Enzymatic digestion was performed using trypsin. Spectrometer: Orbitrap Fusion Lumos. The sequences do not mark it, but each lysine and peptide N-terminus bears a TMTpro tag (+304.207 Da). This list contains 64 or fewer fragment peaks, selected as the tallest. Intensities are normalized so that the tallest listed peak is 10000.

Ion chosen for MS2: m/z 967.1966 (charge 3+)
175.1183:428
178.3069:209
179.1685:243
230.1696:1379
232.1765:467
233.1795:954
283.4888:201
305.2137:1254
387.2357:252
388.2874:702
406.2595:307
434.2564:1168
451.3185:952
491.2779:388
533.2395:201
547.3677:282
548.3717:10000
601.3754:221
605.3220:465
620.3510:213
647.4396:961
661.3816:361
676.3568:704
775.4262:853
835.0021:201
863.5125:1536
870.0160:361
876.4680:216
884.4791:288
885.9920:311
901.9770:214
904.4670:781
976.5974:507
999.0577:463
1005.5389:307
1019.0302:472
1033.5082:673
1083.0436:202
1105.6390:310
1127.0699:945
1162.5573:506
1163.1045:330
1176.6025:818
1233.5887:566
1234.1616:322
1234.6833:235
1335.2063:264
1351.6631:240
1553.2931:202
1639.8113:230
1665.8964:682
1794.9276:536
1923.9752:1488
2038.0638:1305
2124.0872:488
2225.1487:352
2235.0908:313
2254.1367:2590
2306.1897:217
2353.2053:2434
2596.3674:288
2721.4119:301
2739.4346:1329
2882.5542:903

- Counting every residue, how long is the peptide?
  19 residues.

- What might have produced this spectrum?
  EGGGAVEEEAKEEISEVPK - 99%

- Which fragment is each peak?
  y2 at 548.3717; y5 at 863.5125; b13 at 1923.9752; whole tag at 305.2137; b1 at 434.2564; y3 at 647.4396; y1 at 451.3185; b16(2+) at 1127.0699; b6 at 775.4262; b17(2+) at 1176.6025; b7 at 904.4670; b5 at 676.3568; b11 at 1665.8964; b8 at 1033.5082; b10 at 1233.5887; b12 at 1794.9276; y6 at 976.5974; b9 at 1162.5573; b15 at 2124.0872; b14(2+) at 1019.0302; b4 at 605.3220; b2 at 491.2779; y7 at 1105.6390; a1 at 406.2595; y8 at 1234.6833; a7 at 876.4680

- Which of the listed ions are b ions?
  b1, b2, b4, b5, b6, b7, b8, b9, b10, b11, b12, b13, b14, b15, b16 and b17.

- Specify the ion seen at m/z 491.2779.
  m/z 491.2779 is labelled b2, which refers to the first 2 residues (EG), charge 1+.

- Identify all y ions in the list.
  y1, y2, y3, y5, y6, y7 and y8.